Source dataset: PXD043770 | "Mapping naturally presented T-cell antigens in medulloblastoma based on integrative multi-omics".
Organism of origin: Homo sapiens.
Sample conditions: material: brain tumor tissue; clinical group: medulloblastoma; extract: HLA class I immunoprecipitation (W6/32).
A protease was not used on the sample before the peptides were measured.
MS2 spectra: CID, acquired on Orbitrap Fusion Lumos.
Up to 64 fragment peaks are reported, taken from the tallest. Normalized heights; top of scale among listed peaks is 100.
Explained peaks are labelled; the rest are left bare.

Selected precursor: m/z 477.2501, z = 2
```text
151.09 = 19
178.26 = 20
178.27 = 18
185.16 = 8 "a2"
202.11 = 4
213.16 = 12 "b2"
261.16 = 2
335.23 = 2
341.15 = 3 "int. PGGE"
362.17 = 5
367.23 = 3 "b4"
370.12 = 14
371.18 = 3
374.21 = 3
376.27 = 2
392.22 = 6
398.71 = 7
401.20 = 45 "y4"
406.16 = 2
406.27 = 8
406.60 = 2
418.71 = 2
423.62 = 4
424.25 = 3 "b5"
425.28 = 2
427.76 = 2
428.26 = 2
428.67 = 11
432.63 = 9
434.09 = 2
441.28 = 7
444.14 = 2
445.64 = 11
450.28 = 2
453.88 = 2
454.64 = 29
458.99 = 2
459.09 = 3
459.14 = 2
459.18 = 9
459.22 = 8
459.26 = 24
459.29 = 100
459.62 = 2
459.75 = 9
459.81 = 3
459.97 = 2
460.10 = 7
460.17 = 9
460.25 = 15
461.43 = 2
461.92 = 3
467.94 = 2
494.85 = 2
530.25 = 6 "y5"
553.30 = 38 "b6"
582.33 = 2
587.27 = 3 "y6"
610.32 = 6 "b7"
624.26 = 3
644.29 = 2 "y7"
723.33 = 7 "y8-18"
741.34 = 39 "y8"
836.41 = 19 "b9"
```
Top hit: LVPGGEGPEV (confident)
PTMs: none | Chemical formula: C42H68N10O15 | Calculated monoisotopic mass: 952.4866 Da | Error: -1.0 ppm | Cleavages seen: 7 of 9 | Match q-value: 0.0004 | Protein's organism: Homo sapiens | Measured neutral mass: 952.486 Da | Order not fixed by the main ion series: L1-V2, P8-E9